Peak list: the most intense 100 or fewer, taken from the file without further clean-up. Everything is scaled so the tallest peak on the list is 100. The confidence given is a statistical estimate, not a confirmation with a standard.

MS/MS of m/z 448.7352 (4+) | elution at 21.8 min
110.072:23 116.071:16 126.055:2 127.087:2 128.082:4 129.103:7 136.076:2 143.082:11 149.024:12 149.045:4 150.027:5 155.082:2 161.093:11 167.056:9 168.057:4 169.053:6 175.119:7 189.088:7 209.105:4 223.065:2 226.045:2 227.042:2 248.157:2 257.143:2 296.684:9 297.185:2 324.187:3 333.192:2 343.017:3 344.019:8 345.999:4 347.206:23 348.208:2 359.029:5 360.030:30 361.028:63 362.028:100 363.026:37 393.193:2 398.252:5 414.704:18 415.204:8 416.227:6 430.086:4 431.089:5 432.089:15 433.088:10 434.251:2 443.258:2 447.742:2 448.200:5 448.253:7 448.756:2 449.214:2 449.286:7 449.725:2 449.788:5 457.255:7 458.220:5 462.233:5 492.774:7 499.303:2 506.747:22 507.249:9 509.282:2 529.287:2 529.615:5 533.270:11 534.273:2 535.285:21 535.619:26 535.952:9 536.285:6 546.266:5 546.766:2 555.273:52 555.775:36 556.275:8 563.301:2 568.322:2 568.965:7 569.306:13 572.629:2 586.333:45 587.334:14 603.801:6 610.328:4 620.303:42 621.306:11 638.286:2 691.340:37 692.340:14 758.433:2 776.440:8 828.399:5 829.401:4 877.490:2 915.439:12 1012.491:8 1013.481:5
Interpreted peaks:
mz,ion
175.119,y1 +R
347.206,y3 +AT
462.233,y4 +D
533.270,y5 +A
620.303,y6 +S
691.340,y7 +A
828.399,y8 +H
414.704,y8^2
915.439,y9 +S
458.220,y9^2
1012.491,y10 +P
506.747,y10^2
555.273,y11^2 +P
603.801,y12^2 +P
535.285,y16^3
568.965,y17^3 +T
189.088,b2 +ST
416.227,b4 +AR
586.333,b6 +LG
877.490,b9 +PPP
546.266,y11-H2O^2
568.322,b6-H2O
569.306,b6-NH3
333.192,b7-H2O^2
161.093,a2
127.087,int GP-CO
155.082,int GP
209.105,int HA
393.193,int PSHA
398.252,int ARLG
110.072,H immonium
348.208,y3 M+1
415.204,y8^2 M+1
507.249,y10^2 M+1
534.273,y5 M+1
535.619,y16^3 M+1
535.952,y16^3 M+2
536.285,y16^3 M+3
546.766,y11-H2O^2 M+1
555.775,y11^2 M+1
556.275,y11^2 M+2
587.334,b6 M+1
621.306,y6 M+1
692.340,y7 M+1
829.401,y8 M+1
Possible peptides:
1. STARLGPPPSHASADATR (prob. 99%)
Precursor error: +5.2 ppm
Intensity explained: 54%
Bond coverage: 14 of 17
Protein: PWWP domain-containing DNA repair factor 3A (PWWP3A, Q2TAK8)
Precursor neutral mass: 1790.912 Da

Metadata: Source species: Homo sapiens. Protease used: trypsin. Precursors were fragmented using HCD.